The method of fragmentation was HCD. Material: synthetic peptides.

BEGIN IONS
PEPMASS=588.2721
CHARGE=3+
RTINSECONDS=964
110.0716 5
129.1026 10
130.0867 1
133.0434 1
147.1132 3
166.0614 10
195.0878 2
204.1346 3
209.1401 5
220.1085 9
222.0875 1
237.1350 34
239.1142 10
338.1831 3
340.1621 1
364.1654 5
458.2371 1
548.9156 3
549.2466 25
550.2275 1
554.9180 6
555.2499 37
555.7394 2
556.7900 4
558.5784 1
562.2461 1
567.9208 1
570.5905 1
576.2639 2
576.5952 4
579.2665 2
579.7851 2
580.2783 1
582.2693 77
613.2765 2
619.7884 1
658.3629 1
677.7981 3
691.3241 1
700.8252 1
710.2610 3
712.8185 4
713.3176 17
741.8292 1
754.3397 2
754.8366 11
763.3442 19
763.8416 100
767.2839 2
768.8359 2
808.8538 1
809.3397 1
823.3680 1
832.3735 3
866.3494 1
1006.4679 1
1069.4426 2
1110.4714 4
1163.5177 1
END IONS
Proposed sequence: VHTAERPYVC[+57.0215]GEC[+57.0215]GK, 0.99
Modified residues: carbamidomethylation on C10 and carbamidomethylation on C13
Mass error: +1.0 ppm
Neutral mass: 1761.794 Da
Order not shown by the fragments: P7-V9, G11-E12
Fragment ions: 147.1132 y(1) | 204.1346 y(2) | 364.1654 y(3) | 550.2275 y(5) | 710.2610 y(6) | 1069.4426 y(9) | 613.2765 y(10)++ | 677.7981 y(11)++ | 713.3176 y(12)++ | 763.8416 y(13)++ | 832.3735 y(14)++ | 555.2499 y(14)+++ | 237.1350 b(2) | 338.1831 b(3) | 808.8538 b(14)++ | 129.1026 y(1)-H2O | 130.0867 y(1)-NH3 | 754.8366 y(13)-H2O++ | 823.3680 y(14)-H2O++ | 691.3241 b(12)-H2O++ | 209.1401 a(2) | 582.2693 precursor-H2O+++ | 239.1142 internal-HT | 458.2371 internal-TAER | 110.0716 imm(H) | 133.0434 imm(C(cam))